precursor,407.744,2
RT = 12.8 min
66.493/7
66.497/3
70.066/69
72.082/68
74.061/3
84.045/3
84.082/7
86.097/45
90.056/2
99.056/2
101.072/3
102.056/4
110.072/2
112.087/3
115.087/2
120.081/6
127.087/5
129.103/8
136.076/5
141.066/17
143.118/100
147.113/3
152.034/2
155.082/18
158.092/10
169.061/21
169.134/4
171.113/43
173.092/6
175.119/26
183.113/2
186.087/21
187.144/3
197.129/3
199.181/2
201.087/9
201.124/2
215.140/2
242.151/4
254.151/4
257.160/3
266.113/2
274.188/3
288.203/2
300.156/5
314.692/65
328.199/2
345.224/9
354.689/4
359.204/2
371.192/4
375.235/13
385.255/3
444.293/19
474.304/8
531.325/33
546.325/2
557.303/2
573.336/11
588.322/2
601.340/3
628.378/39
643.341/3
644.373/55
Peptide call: AVAEVAVR
Assignment confidence: 99%
Modifications: none
Formula: C35H63N11O11
Intensity explained: 46%
Bond coverage: 6 of 7
Order not fixed by the main ion series: A1-V2
Labelled peaks: y1+ = 175.119 | y2+ = 274.188 | y3+ = 345.224 | y4+ = 444.293 | y5+ = 573.336 | y6+ = 644.373 | b2+ = 171.113 | b3+ = 242.151 | b4+ = 371.192 | y1-NH3+ = 158.092 | y2-NH3+ = 257.160 | y3-NH3+ = 328.199 | a2+ = 143.118 | internal AE-CO = 173.092 | internal AE = 201.087 | internal VAE = 300.156 | V immonium = 72.082 | E-H2O immonium = 84.045 | E immonium = 102.056 | R-NH3 immonium = 112.087

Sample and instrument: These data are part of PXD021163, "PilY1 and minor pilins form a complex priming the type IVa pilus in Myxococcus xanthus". Taxonomy: Myxococcus xanthus DK 1622. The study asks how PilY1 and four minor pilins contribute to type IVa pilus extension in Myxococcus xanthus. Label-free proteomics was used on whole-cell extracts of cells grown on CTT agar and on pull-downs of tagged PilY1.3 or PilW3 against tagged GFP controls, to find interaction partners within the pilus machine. Conditions of this sample: strain: DK1622 derivative. The proteins had been digested by trypsin. The instrument used was Q Exactive.